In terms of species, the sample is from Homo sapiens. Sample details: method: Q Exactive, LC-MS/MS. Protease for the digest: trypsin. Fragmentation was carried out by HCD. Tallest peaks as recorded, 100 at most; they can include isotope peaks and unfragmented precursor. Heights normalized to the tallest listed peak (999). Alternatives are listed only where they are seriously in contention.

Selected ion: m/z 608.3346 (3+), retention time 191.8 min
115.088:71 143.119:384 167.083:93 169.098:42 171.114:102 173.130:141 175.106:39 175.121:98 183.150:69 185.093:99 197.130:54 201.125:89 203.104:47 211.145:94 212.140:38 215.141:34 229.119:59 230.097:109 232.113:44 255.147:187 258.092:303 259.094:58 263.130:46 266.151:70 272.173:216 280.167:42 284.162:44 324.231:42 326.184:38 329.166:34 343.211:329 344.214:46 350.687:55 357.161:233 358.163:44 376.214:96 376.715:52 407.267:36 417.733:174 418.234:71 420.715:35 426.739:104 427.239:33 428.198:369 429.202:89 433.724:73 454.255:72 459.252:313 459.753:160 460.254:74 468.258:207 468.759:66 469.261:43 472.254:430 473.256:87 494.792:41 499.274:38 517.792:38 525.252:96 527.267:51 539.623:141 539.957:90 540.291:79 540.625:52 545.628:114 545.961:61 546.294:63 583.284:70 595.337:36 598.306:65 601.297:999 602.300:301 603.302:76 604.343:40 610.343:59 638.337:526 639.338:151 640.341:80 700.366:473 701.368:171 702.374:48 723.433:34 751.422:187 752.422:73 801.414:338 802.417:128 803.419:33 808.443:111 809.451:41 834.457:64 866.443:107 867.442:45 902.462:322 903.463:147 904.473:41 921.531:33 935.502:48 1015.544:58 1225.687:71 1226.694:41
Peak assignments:
  143.119 a2
  169.098 AP internal
  171.114 b2
  173.130 TV-CO internal
  175.121 y1
  183.150 LP-CO internal
  185.093 TT-H2O internal
  197.130 LT-H2O internal
  201.125 TV internal
  203.104 TT internal
  211.145 LP internal
  215.141 LT internal
  229.119 VE internal
  230.097 PC(cam)-CO internal
  255.147 y2-NH3
  258.092 PC(cam) internal
  259.094 EE internal
  272.173 y2
  324.231 PLL internal
  326.184 y3-NH3
  343.211 y3
  344.214 y3 iso1
  350.687 y6 2+
  357.161 PC(cam)V internal
  358.163 VEE internal
  428.198 b4
  429.202 VEEA internal
  472.254 y4
  473.256 y4 iso1
  499.274 y9-H2O 2+
  525.252 PC(cam)VAP internal
  527.267 b5
  583.284 y5-H2O
  598.306 b6
  601.297 y5
  602.300 y5 iso1
  603.302 y5 iso2
  604.343 y11-H2O 2+
  638.337 PC(cam)VAPL internal
  639.338 PC(cam)VAPL internal iso1
  640.341 PC(cam)VAPL internal iso2
  700.366 y6
  701.368 y6 iso1
  702.374 y6 iso2
  801.414 y7
  802.417 y7 iso1
  803.419 y7 iso2
  808.443 b8
  809.451 b8 iso1
  902.462 y8
  903.463 y8 iso1
  904.473 y8 iso2
  921.531 b9
  1015.544 y9
  1225.687 y11
  1226.694 y11 iso1
Candidates:
1. GLPC(cam)VAPLLTTVEEAPR [very high, 99%]
Molecular formula: C80H135N21O25S
Calculated monoisotopic mass: 1821.9659 Da
Mass error: +8.8 ppm
Cleavages seen: 13 of 16
Protein's organism: Homo sapiens
Measured neutral mass: 1821.982 Da
Order taken from the database: G1-L2, P3-C4, P7-L8